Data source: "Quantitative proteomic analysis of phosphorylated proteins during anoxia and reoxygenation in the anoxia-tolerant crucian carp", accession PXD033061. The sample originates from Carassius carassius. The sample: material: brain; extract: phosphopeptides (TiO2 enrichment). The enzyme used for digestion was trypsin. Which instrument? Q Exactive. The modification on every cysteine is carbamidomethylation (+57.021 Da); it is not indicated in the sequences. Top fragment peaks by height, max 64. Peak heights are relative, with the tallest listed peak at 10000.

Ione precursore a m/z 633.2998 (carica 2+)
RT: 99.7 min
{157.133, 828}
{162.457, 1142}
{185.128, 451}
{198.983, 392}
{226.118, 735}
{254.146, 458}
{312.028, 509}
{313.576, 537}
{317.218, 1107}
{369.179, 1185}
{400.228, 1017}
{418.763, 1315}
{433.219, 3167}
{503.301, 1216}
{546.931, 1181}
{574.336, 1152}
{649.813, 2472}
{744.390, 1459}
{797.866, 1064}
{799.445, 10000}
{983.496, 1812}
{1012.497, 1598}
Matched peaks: [(317.218, "y3 +GLK"), (503.301, "y4 +W"), (574.336, "y5 +A"), (799.445, "y7 +PQ"), (400.228, "y7++"), (185.128, "b2 +LA"), (983.496, "y9-H3PO4"), (369.179, "b4-H3PO4"), (157.133, "a2"), (226.118, "internal PQ")]
Proposed sequence: LAS[+79.9663]DPQAWGLK
Estimated confidence: confident
PTMs: phosphorylation on S3
Matched intensity: 56%
Bond coverage: 5 of 10
From protein: Sodium/hydrogen exchanger (LOC113115650, A0A6P6QZU4)
Precursor neutral mass: 1264.585 Da